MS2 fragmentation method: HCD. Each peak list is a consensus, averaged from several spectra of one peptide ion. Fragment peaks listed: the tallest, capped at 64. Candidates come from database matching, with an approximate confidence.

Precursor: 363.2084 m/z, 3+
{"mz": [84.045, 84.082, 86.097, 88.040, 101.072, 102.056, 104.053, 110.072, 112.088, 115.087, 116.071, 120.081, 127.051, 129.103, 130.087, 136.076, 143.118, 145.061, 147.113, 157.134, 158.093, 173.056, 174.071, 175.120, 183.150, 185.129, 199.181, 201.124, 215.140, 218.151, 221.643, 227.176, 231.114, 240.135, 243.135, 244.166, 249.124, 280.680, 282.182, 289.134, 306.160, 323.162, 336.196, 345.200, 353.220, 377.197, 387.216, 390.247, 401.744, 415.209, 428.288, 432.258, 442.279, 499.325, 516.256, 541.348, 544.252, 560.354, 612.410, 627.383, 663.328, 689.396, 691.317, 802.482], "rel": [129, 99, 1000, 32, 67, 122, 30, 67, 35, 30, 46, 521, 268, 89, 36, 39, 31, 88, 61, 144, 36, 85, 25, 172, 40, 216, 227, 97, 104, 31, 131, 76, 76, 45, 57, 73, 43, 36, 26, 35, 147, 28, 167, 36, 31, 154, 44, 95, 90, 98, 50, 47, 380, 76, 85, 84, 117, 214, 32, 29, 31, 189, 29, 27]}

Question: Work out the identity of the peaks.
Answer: imm. E-H2O 84.045, imm. K-NH3 84.082, imm. L/I 86.097, imm. D 88.040, imm. E 102.056, imm. R-NH3 112.088, y1-H2O 129.103, y1-NH3 130.087, a2 145.061, y1 147.113, b2 173.056, y5 2+ 280.680, y6-H2O 2+ 336.196, y6 2+ 345.200, y3 390.247, y7 2+ 401.744, y5 560.354, y6 689.396, y7 802.482

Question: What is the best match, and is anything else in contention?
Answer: GDLLEGISRK, 0.99

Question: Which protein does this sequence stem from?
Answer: Fructose-1,6-bisphosphatase 1 class 2 (glpX, P0A9C9), residues 288 to 297.

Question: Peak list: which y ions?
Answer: y1, y3, y5, y6 and y7.

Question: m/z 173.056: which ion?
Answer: m/z 173.056 is labelled b2, which refers to the first 2 residues (GD), charge 1+.